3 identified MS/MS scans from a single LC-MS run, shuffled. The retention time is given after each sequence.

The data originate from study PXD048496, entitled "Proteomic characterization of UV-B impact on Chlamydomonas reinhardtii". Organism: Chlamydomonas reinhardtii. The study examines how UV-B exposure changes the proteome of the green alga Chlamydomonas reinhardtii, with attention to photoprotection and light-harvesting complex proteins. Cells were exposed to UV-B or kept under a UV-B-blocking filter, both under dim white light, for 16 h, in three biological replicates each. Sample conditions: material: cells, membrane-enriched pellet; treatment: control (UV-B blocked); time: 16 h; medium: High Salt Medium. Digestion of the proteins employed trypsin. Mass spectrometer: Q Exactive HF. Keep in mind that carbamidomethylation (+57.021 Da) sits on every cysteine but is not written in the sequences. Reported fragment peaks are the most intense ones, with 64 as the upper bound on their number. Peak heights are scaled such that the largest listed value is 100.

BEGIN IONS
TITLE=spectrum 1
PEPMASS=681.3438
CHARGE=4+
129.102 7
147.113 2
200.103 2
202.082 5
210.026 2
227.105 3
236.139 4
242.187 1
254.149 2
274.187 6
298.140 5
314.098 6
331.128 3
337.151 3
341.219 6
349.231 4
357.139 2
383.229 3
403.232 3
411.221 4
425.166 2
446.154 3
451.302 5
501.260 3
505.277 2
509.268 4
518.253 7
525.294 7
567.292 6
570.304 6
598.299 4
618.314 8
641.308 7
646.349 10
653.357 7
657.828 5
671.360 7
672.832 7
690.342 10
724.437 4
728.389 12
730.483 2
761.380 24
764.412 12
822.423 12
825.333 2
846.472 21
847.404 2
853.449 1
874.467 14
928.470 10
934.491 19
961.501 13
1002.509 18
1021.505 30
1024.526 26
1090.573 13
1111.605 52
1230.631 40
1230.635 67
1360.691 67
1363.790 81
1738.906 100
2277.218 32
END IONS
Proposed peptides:
  SNEDPEALKPDAPKPTADSLKDEVR: 0.99
Labelled peaks:
| m/z | ion |
|---|---|
| 202.082 | b2 |
| 274.187 | y2 |
| 298.140 | internal PEA |
| 314.098 | b3-NH3 |
| 331.128 | b3 |
| 403.232 | y3 |
| 411.221 | internal PEAL |
| 446.154 | b4 |
| 509.268 | internal PDAPK |
| 518.253 | y4 |
| 567.292 | y10²⁺ |
| 646.349 | y5 |
| 671.360 | y12-NH3²⁺ |
| 728.389 | y13²⁺ |
| 846.472 | y7 |
| 961.501 | y8 |
| 1090.573 | y20²⁺ |
| 1230.631 | y11 |
| 1738.906 | y16 |
| 2277.218 | y21 |
RT (min): 17.4

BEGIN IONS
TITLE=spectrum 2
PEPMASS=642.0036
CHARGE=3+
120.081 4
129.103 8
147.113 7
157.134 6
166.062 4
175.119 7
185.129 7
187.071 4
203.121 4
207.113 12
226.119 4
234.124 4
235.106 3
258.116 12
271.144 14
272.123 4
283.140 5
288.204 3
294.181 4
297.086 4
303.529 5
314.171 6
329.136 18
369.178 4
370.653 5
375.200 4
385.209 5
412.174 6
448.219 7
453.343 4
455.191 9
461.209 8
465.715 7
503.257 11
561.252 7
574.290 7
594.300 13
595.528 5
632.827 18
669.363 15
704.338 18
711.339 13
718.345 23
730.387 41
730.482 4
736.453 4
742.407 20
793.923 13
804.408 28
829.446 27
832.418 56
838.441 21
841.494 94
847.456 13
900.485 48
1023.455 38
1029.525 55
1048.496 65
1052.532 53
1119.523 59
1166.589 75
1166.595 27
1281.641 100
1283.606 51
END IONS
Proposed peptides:
  LAAEILM(ox)HEAVNIQEAR: 0.99
Labelled peaks:
| m/z | ion |
|---|---|
| 157.134 | a2 |
| 175.119 | y1 |
| 185.129 | b2 |
| 272.123 | internal AAE |
| 314.171 | internal AEI |
| 375.200 | y3 |
| 385.209 | b4 |
| 503.257 | y4 |
| 730.387 | y6 |
| 829.446 | y7 |
| 900.485 | y8 |
| 1029.525 | y9 |
| 1166.589 | y10 |
RT (min): 42.9

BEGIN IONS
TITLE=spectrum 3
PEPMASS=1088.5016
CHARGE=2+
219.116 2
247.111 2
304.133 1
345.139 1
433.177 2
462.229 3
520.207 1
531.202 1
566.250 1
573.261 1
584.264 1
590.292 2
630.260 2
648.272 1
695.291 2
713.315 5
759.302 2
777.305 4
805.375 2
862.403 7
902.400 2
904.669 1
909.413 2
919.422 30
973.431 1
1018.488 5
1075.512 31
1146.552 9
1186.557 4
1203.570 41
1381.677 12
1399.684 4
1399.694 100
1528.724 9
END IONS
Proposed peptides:
  M(ox)VGESQEPVGAGVGGSQQGGSNK: 0.99
Labelled peaks:
| m/z | ion |
|---|---|
| 219.116 | a2 |
| 247.111 | b2 |
| 304.133 | b3 |
| 345.139 | internal ESQ |
| 433.177 | b4 |
| 462.229 | y5 |
| 520.207 | b5 |
| 573.261 | y6-NH3 |
| 584.264 | b6-CH4SO |
| 590.292 | y6 |
| 630.260 | b6-H2O |
| 648.272 | b6 |
| 759.302 | b7-H2O |
| 777.305 | b7 |
| 805.375 | y8 |
| 862.403 | y9 |
| 902.400 | y10-NH3 |
| 919.422 | y10 |
| 973.431 | b9 |
| 1018.488 | y11 |
| 1075.512 | y12 |
| 1146.552 | y13 |
| 1186.557 | y14-NH3 |
| 1203.570 | y14 |
| 1381.677 | y16-H2O |
| 1399.694 | y16 |
| 1528.724 | y17 |
RT (min): 12.4